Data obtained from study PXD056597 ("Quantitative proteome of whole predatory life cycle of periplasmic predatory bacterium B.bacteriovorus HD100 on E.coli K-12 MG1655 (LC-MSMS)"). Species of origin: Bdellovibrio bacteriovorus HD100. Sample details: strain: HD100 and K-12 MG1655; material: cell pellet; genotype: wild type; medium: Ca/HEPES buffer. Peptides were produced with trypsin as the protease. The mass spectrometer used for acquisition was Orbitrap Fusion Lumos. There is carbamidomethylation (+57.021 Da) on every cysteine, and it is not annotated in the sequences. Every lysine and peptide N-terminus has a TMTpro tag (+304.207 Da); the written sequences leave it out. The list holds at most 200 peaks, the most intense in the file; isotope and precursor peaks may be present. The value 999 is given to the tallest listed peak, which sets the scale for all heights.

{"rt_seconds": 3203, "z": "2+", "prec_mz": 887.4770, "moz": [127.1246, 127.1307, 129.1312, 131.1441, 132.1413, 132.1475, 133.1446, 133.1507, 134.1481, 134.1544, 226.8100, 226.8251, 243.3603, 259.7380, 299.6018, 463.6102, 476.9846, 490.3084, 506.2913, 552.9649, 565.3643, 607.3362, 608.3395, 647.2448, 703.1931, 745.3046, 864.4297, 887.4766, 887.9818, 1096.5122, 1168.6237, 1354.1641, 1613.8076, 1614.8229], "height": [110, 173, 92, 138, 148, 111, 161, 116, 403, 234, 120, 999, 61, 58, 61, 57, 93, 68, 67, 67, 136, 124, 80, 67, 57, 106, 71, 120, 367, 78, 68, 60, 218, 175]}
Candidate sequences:
  NSTPCMTINK: 0.99
Chemical formula: C62[13C]14H130N16[15N]4O23S2 | Precursor mass error: -0.9 ppm | Explained intensity: 47% | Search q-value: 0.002 | Observed mass: 1772.939 Da | Order taken from the database: N1-S2, P4-C5, M6-T7, N9-K10
Peak identities: 127.1246 is tag reporter, 127.1307 is tag reporter, 129.1312 is tag reporter, 131.1441 is tag reporter, 132.1413 is tag reporter, 132.1475 is tag reporter, 133.1446 is tag reporter, 133.1507 is tag reporter, 134.1481 is tag reporter, 134.1544 is tag reporter, 506.2913 is b2, 565.3643 is y2, 607.3362 is b3, 608.3395 is b3 iso1, 864.4297 is b5, 887.4766 is precursor++, 1096.5122 is b7